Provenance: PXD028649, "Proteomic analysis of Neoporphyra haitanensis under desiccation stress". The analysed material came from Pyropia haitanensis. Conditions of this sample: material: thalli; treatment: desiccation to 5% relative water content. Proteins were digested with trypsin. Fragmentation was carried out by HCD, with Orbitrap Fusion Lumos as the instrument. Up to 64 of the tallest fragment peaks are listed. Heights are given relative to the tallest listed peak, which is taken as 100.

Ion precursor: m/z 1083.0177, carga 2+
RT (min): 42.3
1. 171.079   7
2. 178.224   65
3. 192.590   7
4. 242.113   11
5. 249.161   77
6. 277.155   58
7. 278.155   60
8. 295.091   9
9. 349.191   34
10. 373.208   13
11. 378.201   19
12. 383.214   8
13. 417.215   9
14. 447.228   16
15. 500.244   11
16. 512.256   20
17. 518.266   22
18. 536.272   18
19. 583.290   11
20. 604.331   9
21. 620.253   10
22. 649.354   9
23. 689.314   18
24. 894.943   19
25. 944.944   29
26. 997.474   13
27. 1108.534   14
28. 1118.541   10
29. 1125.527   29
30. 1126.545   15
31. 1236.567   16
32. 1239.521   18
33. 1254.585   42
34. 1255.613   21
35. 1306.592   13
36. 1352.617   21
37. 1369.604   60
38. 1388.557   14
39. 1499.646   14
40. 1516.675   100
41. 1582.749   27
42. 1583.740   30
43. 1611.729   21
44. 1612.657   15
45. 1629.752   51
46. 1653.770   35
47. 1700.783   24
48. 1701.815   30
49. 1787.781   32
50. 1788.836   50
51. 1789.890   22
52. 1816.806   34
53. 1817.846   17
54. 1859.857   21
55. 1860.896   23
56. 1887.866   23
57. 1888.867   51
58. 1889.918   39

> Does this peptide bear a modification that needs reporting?
No modification to report.

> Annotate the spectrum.
y2 +MK	278.155
y3 +A	349.191
y4 +Y	512.256
y5 +A	583.290
y8 +REE	997.474
y9 +Q	1125.527
y10 +E	1254.585
y11 +D	1369.604
y12 +F	1516.675
y13 +L	1629.752
y14 +A	1700.783
y16 +TS	1888.867
y16^2	944.944
b2 +YL	277.155
b3 +T	378.201
b5 +SA	536.272
b6 +L	649.354
b13	1582.749
b14 +A	1653.770
b15 +Y	1816.806
b16 +A	1887.866
y10-H2O	1236.567
y12-NH3	1499.646
y13-H2O	1611.729
b4-H2O	447.228
b5-H2O	518.266
a2	249.161
a15	1788.836
int(LTSA)	373.208
b13 M+1	1583.740

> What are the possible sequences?
YLTSALFDEQREEAYAMK
Reliability: confident, 99%
Competing matches: none found